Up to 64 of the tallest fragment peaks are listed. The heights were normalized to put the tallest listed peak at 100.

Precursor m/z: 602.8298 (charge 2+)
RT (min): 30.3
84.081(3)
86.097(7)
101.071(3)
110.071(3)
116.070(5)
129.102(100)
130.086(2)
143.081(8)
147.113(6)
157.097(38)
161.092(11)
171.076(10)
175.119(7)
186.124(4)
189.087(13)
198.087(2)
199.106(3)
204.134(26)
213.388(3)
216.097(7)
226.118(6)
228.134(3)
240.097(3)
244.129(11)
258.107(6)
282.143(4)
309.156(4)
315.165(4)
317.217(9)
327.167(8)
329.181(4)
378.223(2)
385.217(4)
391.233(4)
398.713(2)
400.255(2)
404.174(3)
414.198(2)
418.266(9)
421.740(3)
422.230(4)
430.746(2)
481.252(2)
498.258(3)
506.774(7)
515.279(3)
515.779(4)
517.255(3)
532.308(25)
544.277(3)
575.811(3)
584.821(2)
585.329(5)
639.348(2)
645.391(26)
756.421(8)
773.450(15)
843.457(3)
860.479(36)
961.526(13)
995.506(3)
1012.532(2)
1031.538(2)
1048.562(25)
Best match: GVSTSQINTLGK
Posterior probability: 0.99
Could also be: nothing close
Modifications: none
Error: -0.7 ppm
Intensity explained: 83%
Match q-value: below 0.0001
Precursor neutral mass: 1203.645 Da
Stretches of unproven order: G1-V2
Ions assigned:
* 84.081 = imm K-NH3
* 86.097 = imm L/I
* 101.071 = imm Q
* 129.102 = a2
* 130.086 = y1-NH3
* 147.113 = y1
* 157.097 = b2
* 161.092 = internal ST-CO
* 171.076 = internal ST-H2O
* 186.124 = y2-H2O
* 189.087 = internal ST
* 198.087 = internal SQ-H2O
* 204.134 = y2
* 216.097 = internal SQ
* 226.118 = b3-H2O
* 228.134 = internal IN
* 244.129 = b3
* 317.217 = y3
* 327.167 = b4-H2O
* 329.181 = internal SQI
* 378.223 = y7-H2O²⁺
* 400.255 = y4-H2O
* 404.174 = internal STSQ
* 414.198 = b5-H2O
* 418.266 = y4
* 421.740 = y8-H2O²⁺
* 422.230 = y8-NH3²⁺
* 430.746 = y8²⁺
* 515.279 = y5-NH3
* 515.779 = y10-H2O²⁺
* 532.308 = y5
* 645.391 = y6
* 756.421 = y7-NH3
* 773.450 = y7
* 843.457 = y8-NH3
* 860.479 = y8
* 961.526 = y9
* 1031.538 = y10-NH3
* 1048.562 = y10

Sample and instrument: The sample was taken from Maribacter sp. MAR_2009_72. Conditions of this sample: strain: MAR_2009_72 (DSM 29384); material: cells; medium: HaHa_100V with 0.3 g/L casamino acids; treatment: galactose; dose: 2 g/L; time: harvest at OD600 0.25. Protease used: trypsin. Instrument: Q Exactive HF (fragmentation by HCD).